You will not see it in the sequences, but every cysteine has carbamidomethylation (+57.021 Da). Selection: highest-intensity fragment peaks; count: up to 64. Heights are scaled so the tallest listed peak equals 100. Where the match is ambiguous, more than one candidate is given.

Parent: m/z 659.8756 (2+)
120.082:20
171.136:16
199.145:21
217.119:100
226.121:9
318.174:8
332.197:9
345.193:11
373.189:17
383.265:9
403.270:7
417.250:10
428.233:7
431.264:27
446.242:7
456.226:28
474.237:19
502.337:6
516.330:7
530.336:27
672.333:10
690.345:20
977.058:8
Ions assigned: y2 +PT (217.119); y7 (690.345); b2 +VV (199.145); b5 +LFA (530.336); y7-H2O (672.333); a5 (502.337); int PGA (226.121); int LFA (332.197); int PGAF (373.189); int VLFA (431.264); int PGAFT (474.237); immonium F (120.082)
Proposed peptides:
- VVLFAVPGAFTPT (90%)
Chemical formula: C65H99N13O16; Monoisotopic mass: 1317.7333 Da; Error: +2.6 ppm; Intensity explained: 71%; Backbone bonds with an ion: 4 of 12; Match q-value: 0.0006; From protein: Glutathione-dependent peroxiredoxin (BruAb1_0500, Q57EP3); Taxon: Brucella abortus; Peptide ends: one end was not made by the enzyme; Stretches of unproven order: L3-A5, P7-T11, P12-T13

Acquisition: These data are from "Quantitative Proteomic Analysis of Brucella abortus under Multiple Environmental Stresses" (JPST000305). This one is from Brucella abortus. The sample: strain: 104-M; material: cells. The protease here was trypsin. Mass spectrometer: Q Exactive.